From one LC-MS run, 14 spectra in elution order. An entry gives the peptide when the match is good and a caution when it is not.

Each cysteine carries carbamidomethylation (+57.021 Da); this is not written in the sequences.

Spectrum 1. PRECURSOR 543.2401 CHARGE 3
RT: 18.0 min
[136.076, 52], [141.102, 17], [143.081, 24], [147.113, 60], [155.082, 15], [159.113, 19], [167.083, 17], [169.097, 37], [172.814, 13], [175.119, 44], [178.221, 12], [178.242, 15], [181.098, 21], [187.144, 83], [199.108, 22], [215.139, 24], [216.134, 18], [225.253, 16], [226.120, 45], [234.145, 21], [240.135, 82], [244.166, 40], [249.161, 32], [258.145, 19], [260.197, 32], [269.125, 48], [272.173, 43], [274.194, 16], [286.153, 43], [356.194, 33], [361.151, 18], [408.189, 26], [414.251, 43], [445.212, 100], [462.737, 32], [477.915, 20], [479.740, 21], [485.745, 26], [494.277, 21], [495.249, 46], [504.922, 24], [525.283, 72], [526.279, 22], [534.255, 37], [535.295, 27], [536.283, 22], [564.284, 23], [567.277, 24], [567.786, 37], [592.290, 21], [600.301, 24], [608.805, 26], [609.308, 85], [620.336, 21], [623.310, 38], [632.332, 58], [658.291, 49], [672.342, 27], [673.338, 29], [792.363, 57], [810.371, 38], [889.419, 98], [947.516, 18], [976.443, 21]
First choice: SKS(ph)APTSPCDQELK
Reliability: probable, 85%
Competing matches: S(ph)KSAPTSPCDQELK [unlikely, 5%]
The doubt is over which residue is modified.
Theoretical neutral mass: 1626.6961 Da | Source protein: Protein kinase C epsilon type (Prkce, P16054) | Organism: Mus musculus | Observed mass: 1626.698 Da
Identified fragments under the best match: y1 +K = 147.113, y2 +L = 260.197, y5 +DQE = 632.332, y6 +C = 792.363, y7 +P = 889.419, y7^2 = 445.212, y8 +S = 976.443, b2 +SK = 216.134, b2-NH3 = 199.108, b3-H3PO4^2 = 143.081, b4-H3PO4 = 356.194, b7-H2O^2 = 361.151

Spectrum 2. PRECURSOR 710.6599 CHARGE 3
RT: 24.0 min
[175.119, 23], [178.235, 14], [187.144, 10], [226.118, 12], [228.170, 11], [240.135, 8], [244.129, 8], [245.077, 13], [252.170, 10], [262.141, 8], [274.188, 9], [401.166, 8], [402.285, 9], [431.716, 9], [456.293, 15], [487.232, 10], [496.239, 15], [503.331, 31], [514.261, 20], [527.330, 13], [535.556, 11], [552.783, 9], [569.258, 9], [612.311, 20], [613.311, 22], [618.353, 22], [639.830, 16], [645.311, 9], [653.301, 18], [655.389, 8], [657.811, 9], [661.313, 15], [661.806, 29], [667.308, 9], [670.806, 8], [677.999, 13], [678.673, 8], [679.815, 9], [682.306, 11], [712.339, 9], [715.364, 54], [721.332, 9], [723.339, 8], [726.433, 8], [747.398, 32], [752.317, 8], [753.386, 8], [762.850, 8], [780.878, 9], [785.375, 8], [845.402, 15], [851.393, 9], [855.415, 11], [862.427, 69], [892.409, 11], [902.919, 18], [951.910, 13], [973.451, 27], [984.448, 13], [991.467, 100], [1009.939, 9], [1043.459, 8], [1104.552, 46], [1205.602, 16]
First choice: VKDEFTAEKEAS(ph)PPTSADK
Reliability: probable, 90%
Theoretical neutral mass: 2128.9566 Da | Source protein: Microtubule-associated protein 2 (Map2, P20357) | Organism: Mus musculus | Observed mass: 2128.958 Da
Identified fragments: y2 +DK = 262.141, y7 = 715.364, y17^2 = 951.910, b2 +VK = 228.170, y2-H2O = 244.129, y9-H3PO4 = 855.415, y10-H3PO4 = 984.448, y15-H3PO4^2 = 780.878, y16-H3PO4^2 = 845.402, y17-H3PO4^2 = 902.919, precursor-H3PO4^3 = 677.999

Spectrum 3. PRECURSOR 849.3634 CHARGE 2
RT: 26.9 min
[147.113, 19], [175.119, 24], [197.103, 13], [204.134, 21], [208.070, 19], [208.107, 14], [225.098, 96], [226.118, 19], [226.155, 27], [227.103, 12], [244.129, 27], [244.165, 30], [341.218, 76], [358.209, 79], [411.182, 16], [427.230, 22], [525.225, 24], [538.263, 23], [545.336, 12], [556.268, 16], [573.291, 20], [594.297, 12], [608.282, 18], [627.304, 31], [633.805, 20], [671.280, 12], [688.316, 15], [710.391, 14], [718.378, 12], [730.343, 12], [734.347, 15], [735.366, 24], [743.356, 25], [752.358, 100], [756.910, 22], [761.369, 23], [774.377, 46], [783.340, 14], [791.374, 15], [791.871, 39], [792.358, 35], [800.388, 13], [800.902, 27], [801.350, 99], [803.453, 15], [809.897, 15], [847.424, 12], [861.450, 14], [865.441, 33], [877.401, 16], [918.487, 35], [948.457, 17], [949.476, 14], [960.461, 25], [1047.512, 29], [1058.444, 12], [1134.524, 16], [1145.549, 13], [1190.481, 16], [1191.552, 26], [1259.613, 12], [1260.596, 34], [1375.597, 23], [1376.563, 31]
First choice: (pyro)-QTSS(ph)SPEGCGVEIKR
Reliability: unlikely, 30%
Competing matches: (pyro)-QTSSS(ph)PEGCGVEIKR [unlikely, 25%]; (pyro)-QT(ph)SSSPEGCGVEIKR [unlikely, 20%]; (pyro)-QTS(ph)SSPEGCGVEIKR [unlikely, 15%]
The doubt is over which residue is modified.
Source protein: DNA repair endonuclease XPF (Ercc4, Q9QZD4) | Organism: Mus musculus | Observed mass: 1696.712 Da
Identified fragments under the best match: y1 +R = 175.119, y4 +EIK = 545.336, y7 +CGV = 861.450, y8 +G = 918.487, y9 +E = 1047.512, precursor-H3PO4^2 = 800.388

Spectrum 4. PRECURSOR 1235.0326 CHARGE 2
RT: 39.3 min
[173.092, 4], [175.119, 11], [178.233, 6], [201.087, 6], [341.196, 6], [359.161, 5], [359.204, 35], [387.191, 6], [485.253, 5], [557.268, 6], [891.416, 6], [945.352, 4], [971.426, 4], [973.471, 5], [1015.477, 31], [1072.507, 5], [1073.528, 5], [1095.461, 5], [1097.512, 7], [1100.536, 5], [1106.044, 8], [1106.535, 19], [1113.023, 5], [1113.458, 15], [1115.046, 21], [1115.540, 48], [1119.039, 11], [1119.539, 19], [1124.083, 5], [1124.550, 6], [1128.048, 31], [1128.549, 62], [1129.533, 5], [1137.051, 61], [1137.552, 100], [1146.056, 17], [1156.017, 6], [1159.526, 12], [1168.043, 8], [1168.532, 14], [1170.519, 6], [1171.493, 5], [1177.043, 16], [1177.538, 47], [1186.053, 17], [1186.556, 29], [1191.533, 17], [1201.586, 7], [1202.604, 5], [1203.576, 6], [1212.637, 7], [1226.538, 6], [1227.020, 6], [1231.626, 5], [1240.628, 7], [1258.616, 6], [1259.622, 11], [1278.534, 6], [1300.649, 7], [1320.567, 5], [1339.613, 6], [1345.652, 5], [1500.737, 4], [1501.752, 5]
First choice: ETRTS(ph)SESIVSVPASSTSGS(ph)PSR
Reliability: unlikely, 25%
Competing matches: ETRTSS(ph)ESIVSVPASSTSGS(ph)PSR [unlikely, 20%]; ETRTSSES(ph)IVSVPASSTSGS(ph)PSR [unlikely, 20%]; ETRT(ph)SSESIVSVPASSTSGS(ph)PSR [unlikely, 10%]
The doubt is over which residue is modified.
Observed mass: 2468.051 Da
Identified fragments under the best match: y1 +R = 175.119, y3 +PS = 359.204, y9 = 945.352, y11 +PA = 1113.458, b3 +ETR = 387.191, b10 = 1170.519, y3-H2O = 341.196, y5-H3PO4 = 485.253, y11-H3PO4 = 1015.477, y11-H2O = 1095.461, y13-H3PO4 = 1201.586, y14-H3PO4 = 1300.649, y16-H3PO4 = 1500.737, b5-H3PO4 = 557.268, b9-H3PO4 = 973.471, b10-H3PO4 = 1072.507, b12-H3PO4 = 1258.616, b17-H2O^2 = 891.416, precursor-H3PO4^2 = 1186.053, precursor-NH3^2 = 1226.538, precursor-H3PO4^2+i = 1186.556, y16-H3PO4+i = 1501.752

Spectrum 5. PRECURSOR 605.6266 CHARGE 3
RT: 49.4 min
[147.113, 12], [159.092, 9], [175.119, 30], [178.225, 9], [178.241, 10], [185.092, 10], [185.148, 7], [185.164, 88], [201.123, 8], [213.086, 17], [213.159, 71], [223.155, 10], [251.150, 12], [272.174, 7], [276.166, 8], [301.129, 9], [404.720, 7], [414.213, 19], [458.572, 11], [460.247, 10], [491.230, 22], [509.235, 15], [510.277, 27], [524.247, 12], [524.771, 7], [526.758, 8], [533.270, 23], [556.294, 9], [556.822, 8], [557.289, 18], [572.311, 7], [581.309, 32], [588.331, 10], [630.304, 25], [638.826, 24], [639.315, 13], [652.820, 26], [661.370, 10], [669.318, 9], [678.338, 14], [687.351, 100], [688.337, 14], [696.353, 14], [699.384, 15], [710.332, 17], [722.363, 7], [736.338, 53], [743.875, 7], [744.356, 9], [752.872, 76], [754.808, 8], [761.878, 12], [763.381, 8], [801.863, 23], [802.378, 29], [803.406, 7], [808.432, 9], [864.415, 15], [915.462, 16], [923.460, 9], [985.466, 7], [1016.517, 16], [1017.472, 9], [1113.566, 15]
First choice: IVMPDLEPSRS(ph)PTHR
Reliability: probable, 85%
Competing matches: IVMPDLEPS(ph)RSPTHR [unlikely, 15%]
The doubt is over which residue is modified.
Theoretical neutral mass: 1813.8546 Da | Source protein: NK-tumor recognition protein (Nktr, P30415) | Organism: Mus musculus | Observed mass: 1813.858 Da
Identified fragments under the best match: y1 +R = 175.119, y4 +PTH = 510.277, y8 = 1017.472, y8^2 = 509.235, y10^2 +LE = 630.304, y12^2 +PD = 736.338, y12^3 = 491.230, y13^2 +M = 801.863, b2 +IV = 213.159, y8-H3PO4^2 = 460.247, y9-H3PO4^2 = 524.771, y10-H3PO4^2 = 581.309, y11-H3PO4^2 = 638.826, y12-H3PO4^2 = 687.351, y13-H3PO4^2 = 752.872, a2 = 185.164, internal-PS = 185.092, internal-PD = 213.086

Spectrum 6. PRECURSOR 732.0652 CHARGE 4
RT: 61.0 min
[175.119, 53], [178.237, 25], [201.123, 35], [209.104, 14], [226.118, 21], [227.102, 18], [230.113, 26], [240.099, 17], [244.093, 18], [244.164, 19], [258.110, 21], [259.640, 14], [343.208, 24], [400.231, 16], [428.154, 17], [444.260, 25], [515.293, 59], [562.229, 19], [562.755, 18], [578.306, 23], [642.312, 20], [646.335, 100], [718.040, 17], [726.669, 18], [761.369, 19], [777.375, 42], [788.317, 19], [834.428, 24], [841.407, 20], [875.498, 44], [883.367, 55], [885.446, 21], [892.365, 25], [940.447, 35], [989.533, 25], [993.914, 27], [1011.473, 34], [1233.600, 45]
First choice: AHHPLSGS(ph)PEENSSTATMAYMMATPAR
Reliability: likely, 65%
Competing matches: AHHPLS(ph)GSPEENSSTATMAYMMATPAR [unlikely, 15%]
The doubt is over which residue is modified.
Source protein: Rho GTPase-activating protein 32 (Arhgap32, Q811P8) | Organism: Mus musculus | Observed mass: 2924.232 Da
Identified fragments under the best match: y1 +R = 175.119, y3 +PA = 343.208, y4 +T = 444.260, y5 +A = 515.293, y6 +M = 646.335, y7 +M = 777.375, y8 +Y = 940.447, y9 +A = 1011.473, b2 +AH = 209.104, b17^2 = 892.365, b11-H3PO4^2 = 562.755, b17-H2O^2 = 883.367, internal-LS = 201.123, internal-PE = 227.102, internal-EN = 244.093

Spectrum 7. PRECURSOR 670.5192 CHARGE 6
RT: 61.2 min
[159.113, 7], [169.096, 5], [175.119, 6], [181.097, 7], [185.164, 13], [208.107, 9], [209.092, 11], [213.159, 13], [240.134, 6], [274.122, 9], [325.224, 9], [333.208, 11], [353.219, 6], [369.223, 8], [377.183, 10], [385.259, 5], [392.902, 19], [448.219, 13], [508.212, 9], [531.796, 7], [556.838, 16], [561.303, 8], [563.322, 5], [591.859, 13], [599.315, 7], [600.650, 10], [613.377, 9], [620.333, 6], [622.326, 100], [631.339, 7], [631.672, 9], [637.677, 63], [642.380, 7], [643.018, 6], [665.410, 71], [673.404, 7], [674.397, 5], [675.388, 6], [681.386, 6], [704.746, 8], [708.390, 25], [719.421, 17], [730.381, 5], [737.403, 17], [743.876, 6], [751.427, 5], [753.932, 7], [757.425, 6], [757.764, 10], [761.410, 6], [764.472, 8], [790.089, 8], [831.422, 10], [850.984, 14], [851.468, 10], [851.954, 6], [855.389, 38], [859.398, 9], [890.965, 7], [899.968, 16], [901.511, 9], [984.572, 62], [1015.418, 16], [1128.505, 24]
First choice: QPPAALIKPASS(ph)PPSQSASPVKPPS(ph)PGTPALHVPAKPPR
Reliability: possible, 50%
Competing matches: QPPAALIKPASSPPSQSAS(ph)PVKPPS(ph)PGTPALHVPAKPPR [unlikely, 20%]; QPPAALIKPAS(ph)SPPSQSASPVKPPS(ph)PGTPALHVPAKPPR [unlikely, 10%]
The doubt is over which residue is modified.
Observed mass: 4017.072 Da
Identified fragments under the best match: y1 +R = 175.119, y3 +PP = 369.223, y6 +PAK = 665.410, y6^2 = 333.208, y7 +V = 764.472, y11^2 = 591.859, y12^2 +T = 642.380, y14^2 +PG = 719.421, y17^2 +PPS(ph) = 899.968, y18^3 +K = 643.018, y20^3 +PV = 708.390, y21^3 +S = 737.403, y23^3 +SA = 790.089, y15-H3PO4^2 = 753.932, y17-H3PO4^2 = 850.984, y17-H2O^2 = 890.965, b2-H2O = 208.107, b2-NH3 = 209.092, b4-NH3 = 377.183, b5-NH3 = 448.219, b6-NH3 = 561.303, b7-H2O = 673.404, internal-PAA = 240.134, internal-PVK = 325.224, internal-PAAL = 353.219

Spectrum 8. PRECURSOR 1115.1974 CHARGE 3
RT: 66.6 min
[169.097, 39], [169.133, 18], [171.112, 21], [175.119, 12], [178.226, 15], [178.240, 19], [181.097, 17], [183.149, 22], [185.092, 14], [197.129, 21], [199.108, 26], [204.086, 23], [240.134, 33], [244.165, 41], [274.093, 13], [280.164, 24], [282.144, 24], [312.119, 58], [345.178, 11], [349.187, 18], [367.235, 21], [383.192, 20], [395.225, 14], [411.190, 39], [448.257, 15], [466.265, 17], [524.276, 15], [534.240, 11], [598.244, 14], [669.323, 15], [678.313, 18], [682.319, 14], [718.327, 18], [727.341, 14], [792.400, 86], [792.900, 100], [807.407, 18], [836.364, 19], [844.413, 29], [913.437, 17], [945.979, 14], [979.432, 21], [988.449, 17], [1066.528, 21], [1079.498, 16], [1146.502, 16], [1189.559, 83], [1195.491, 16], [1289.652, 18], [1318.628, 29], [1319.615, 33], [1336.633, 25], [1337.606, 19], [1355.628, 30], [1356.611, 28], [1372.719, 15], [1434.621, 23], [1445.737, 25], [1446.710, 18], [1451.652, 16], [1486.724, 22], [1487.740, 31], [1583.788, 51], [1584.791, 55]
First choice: TPASSSETARPSNS(ph)PPLPPSLPLTGTAEEESR
Reliability: unlikely, 20%
Competing matches: TPASS(ph)SETARPSNSPPLPPSLPLTGTAEEESR [unlikely, 15%]; TPAS(ph)SSETARPSNSPPLPPSLPLTGTAEEESR [unlikely, 15%]; T(ph)PASSSETARPSNSPPLPPSLPLTGTAEEESR [unlikely, 15%]
The doubt is over which residue is modified.
Observed mass: 3342.570 Da
Identified fragments under the best match: y1 +R = 175.119, y7^2 = 411.190, y9 +TG = 979.432, y11 +PL = 1189.559, y14 +PSL = 1486.724, y15 +P = 1583.788, y15^2 = 792.400, y18^2 +PPL = 945.979, b2 +TP = 199.108, b2-H2O = 181.097, b14-H3PO4 = 1355.628, b14-H3PO4^2 = 678.313, a2 = 171.112, internal-PPS = 282.144, y15^2+i = 792.900, y14+i = 1487.740, y15+i = 1584.791

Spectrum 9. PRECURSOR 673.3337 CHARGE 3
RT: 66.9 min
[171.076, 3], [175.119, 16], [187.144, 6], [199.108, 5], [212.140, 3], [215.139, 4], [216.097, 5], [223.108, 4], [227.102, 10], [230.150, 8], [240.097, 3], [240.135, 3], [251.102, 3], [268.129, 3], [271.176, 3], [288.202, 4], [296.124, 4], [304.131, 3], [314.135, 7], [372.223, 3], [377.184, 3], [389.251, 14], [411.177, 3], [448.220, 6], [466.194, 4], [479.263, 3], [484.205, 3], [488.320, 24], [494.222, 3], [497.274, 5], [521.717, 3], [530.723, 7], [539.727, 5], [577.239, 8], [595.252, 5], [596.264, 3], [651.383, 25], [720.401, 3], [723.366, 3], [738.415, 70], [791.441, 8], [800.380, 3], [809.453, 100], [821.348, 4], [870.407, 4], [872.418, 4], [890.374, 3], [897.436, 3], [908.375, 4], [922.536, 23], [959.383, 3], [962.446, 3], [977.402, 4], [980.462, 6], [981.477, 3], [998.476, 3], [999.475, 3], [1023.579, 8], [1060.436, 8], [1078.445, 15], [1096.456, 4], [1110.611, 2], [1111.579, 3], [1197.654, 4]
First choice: TKS(ph)PTPESSTIASYVTLR
Reliability: probable, 90%
Competing matches: TKSPT(ph)PESSTIASYVTLR [unlikely, 10%]
The doubt is over which residue is modified.
Theoretical neutral mass: 2016.9769 Da | Source protein: Pleckstrin homology domain containing, family A member 5 (Plekha5, E9Q6H8) | Organism: Mus musculus | Observed mass: 2016.979 Da
Identified fragments under the best match: y1 +R = 175.119, y2 +L = 288.202, y3 +T = 389.251, y4 +V = 488.320, y5 +Y = 651.383, y6 +S = 738.415, y7 +A = 809.453, y8 +I = 922.536, y9 +T = 1023.579, y10 +S = 1110.611, y11 +S = 1197.654, b2 +TK = 230.150, b5 +S(ph)PT = 595.252, b7 +PE = 821.348, b7^2 = 411.177, b8 +S = 908.375, b10 +ST = 1096.456, y2-NH3 = 271.176, y3-NH3 = 372.223, y6-H2O = 720.401, y7-H2O = 791.441, b2-H2O = 212.140, b5-H3PO4 = 497.274, b5-H2O = 577.239, b7-H3PO4 = 723.366, b8-H2O = 890.374, b9-H3PO4 = 897.436, b9-H2O = 977.402, b10-H3PO4 = 998.476, b10-H2O = 1078.445, b10-H2O^2 = 539.727, b11-H2O^2 = 596.264, internal-TI-CO = 187.144, internal-PT = 199.108, internal-TI = 215.139, internal-SY-CO = 223.108, internal-PE = 227.102, internal-SY = 251.102, internal-PES-H2O = 296.124, internal-PES = 314.135, b10-H3PO4+i = 999.475

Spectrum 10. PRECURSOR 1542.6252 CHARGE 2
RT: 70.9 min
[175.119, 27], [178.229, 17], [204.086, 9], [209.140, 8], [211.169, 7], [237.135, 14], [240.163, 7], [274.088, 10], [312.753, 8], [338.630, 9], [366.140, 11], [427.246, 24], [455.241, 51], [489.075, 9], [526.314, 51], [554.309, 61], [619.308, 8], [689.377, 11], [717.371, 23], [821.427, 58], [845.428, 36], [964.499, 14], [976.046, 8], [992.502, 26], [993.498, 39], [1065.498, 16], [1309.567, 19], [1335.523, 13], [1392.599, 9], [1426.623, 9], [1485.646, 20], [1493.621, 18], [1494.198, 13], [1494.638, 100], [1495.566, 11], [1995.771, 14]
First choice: FGIHVYQFPECDS(ph)DEDEDFKQQDR
Reliability: probable, 90%
Theoretical neutral mass: 3083.2281 Da | Observed mass: 3083.236 Da
Identified fragments: y1 +R = 175.119, y6 = 821.427, y8 +ED = 1065.498, y10 +ED = 1309.567, b4 = 455.241, b5 +V = 554.309, b6 +Y = 717.371, b7 +Q = 845.428, b8 +F = 992.502, a4 = 427.246, a5 = 526.314, a6 = 689.377, a8 = 964.499, internal-HV-CO = 209.140, internal-HV = 237.135

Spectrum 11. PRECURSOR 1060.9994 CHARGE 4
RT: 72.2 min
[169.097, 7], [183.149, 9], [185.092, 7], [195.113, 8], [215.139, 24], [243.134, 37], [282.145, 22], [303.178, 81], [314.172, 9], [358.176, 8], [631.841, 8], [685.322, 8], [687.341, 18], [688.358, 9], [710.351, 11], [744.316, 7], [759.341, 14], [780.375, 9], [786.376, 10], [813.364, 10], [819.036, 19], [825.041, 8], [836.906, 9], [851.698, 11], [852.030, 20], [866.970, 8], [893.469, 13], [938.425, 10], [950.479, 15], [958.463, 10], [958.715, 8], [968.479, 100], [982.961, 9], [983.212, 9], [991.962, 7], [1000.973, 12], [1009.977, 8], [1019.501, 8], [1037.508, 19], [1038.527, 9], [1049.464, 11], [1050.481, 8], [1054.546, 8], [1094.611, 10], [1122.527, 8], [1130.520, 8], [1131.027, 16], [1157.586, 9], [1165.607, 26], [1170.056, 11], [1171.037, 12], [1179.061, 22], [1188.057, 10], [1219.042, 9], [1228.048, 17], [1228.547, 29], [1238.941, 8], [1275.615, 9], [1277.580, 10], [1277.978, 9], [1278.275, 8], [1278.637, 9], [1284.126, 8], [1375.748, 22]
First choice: LEAPPSPSLGSGLGSKPLPPYPTEPSS(ph)PERS(ph)PPSPATDQR
Reliability: possible, 45%
Competing matches: LEAPPSPSLGSGLGSKPLPPYPT(ph)EPSSPERS(ph)PPSPATDQR [unlikely, 15%]; LEAPPSPSLGSGLGSKPLPPYPTEPS(ph)SPERS(ph)PPSPATDQR [unlikely, 10%]; LEAPPSPSLGSGLGSKPLPPYPTEPSS(ph)PERSPPS(ph)PATDQR [unlikely, 10%]
The doubt is over which residue is modified.
Observed mass: 4239.968 Da
Identified fragments under the best match: y2 +QR = 303.178, y6 = 687.341, y9 +PPS = 968.479, y13^2 = 759.341, y22^3 = 851.698, b2 +LE = 243.134, b3 +A = 314.172, y10-H3PO4 = 1037.508, y13-H3PO4^2 = 710.351, y19-H3PO4^2 = 1049.464, y22-H3PO4^2 = 1228.048, a2 = 215.139, internal-AP = 169.097, internal-PS = 185.092, internal-PP = 195.113, internal-PPS = 282.145, internal-PPY = 358.176, internal-PPYPTE = 685.322, y22^3+i = 852.030, y22-H3PO4^2+i = 1228.547

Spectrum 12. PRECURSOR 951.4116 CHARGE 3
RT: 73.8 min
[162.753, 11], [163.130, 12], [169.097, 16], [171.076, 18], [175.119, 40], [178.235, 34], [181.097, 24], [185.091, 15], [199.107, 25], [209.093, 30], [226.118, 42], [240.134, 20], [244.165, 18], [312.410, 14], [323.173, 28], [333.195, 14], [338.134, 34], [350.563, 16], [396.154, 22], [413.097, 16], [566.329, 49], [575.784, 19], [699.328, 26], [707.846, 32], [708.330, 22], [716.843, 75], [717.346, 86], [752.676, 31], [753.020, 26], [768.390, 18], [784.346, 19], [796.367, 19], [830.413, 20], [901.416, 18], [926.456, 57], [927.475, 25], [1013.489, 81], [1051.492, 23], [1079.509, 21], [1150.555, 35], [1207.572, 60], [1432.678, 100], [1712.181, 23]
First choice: EPESGPGS(ph)GDEAGGLPQGHSGTLMMAFR
Reliability: likely, 75%
Competing matches: EPES(ph)GPGSGDEAGGLPQGHSGTLMMAFR [unlikely, 15%]
The doubt is over which residue is modified.
Source protein: IQ motif and SEC7 domain-containing protein 3 (Iqsec3, Q3TES0) | Organism: Mus musculus | Observed mass: 2851.213 Da
Identified fragments under the best match: y1 +R = 175.119, y6 = 768.390, y8 +GT = 926.456, y9 +S = 1013.489, y10 +H = 1150.555, y10^2 = 575.784, y11 +G = 1207.572, y13 +PQ = 1432.678, y13^2 = 716.843, y16^2 +GGL = 830.413, y13-H2O^2 = 707.846, y13-NH3^2 = 708.330, y22-H3PO4^2 = 1079.509, b2-H2O = 209.093, b3-H2O = 338.134, a2 = 199.107, internal-PQ = 226.118, y13^2+i = 717.346

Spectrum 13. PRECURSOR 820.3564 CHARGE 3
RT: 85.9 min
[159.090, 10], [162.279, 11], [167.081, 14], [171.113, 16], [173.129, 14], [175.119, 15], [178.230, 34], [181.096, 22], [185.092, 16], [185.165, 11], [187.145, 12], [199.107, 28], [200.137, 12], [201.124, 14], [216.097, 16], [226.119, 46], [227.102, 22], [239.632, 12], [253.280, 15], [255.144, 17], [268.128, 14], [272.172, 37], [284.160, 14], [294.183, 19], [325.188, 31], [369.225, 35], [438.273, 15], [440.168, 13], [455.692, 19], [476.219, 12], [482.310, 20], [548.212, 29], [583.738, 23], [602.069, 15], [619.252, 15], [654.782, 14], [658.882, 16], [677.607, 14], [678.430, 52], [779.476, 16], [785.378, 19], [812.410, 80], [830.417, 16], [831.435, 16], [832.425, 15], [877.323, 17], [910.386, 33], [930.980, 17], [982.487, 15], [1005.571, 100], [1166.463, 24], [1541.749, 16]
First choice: SHSFDMGDFAAAAAAVPGGYS(ph)PPR
Reliability: probable, 90%
Theoretical neutral mass: 2458.0413 Da | Source protein: Leucine-rich repeat and fibronectin type-III domain-containing protein 2 (Lrfn2, Q80TG9) | Organism: Mus musculus | Observed mass: 2458.047 Da
Identified fragments: y1 +R = 175.119, y2 +P = 272.172, y3 +P = 369.225, y8 = 910.386, y8^2 = 455.692, b8 = 877.323, b10^2 +FA = 548.212, b11 +A = 1166.463, b11^2 = 583.738, b12^2 +A = 619.252, b13^2 +A = 654.782, y2-NH3 = 255.144, y8-H3PO4 = 812.410, internal-AVPG = 325.188

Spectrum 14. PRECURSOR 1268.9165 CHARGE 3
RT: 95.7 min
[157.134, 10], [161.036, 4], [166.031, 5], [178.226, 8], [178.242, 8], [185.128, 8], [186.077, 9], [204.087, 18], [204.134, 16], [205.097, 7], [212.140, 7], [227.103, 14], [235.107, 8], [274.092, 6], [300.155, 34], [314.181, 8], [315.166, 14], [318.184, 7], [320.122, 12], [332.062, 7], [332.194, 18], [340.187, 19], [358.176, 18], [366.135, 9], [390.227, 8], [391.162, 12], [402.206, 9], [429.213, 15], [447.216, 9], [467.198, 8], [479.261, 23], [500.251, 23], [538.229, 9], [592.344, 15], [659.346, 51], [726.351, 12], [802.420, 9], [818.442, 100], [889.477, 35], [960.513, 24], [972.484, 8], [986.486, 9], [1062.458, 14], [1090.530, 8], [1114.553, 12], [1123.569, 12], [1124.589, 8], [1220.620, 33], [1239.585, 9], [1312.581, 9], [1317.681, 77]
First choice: IADFGFSNEFTVGNKLDTFCGS(ph)PPYAAPELFQGK
Reliability: possible, 40%
Competing matches: IADFGFS(ph)NEFTVGNKLDTFCGSPPYAAPELFQGK [unlikely, 20%]; IADFGFSNEFTVGNKLDT(ph)FCGSPPYAAPELFQGK [unlikely, 15%]; IADFGFSNEFT(ph)VGNKLDTFCGSPPYAAPELFQGK [unlikely, 10%]
The doubt is over which residue is modified.
Source protein: Serine/threonine-protein kinase MARK1 (Mark1, Q8VHJ5) | Organism: Mus musculus | Observed mass: 3803.728 Da
Identified fragments under the best match: y2 +GK = 204.134, y3 +Q = 332.194, y4 +F = 479.261, y5 +L = 592.344, y7 +PE = 818.442, y8 +A = 889.477, y9 +A = 960.513, y10 +Y = 1123.569, y11 +P = 1220.620, y12 +P = 1317.681, y12^2 = 659.346, b2 +IA = 185.128, b3 +D = 300.155, y3-H2O = 314.181, y3-NH3 = 315.166, b4-H2O = 429.213, a2 = 157.134, internal-FG = 205.097, internal-PE = 227.103, internal-FS = 235.107, internal-DFG = 320.122, internal-PEL = 340.187, internal-PPY = 358.176, internal-NEF = 391.162, internal-PPYAA = 500.251

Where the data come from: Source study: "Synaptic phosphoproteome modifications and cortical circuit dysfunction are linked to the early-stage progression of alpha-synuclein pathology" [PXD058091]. The material is from Mus musculus. Recorded for this sample: strain: C57; material: sensorimotor cortex homogenate; treatment: alpha-synuclein preformed fibrils; time: 3 months post-injection; extract: phosphopeptide enrichment (PolyMAC). The peptides come from proteins digested with trypsin. Fragmentation by HCD; spectra measured on Orbitrap Fusion Lumos.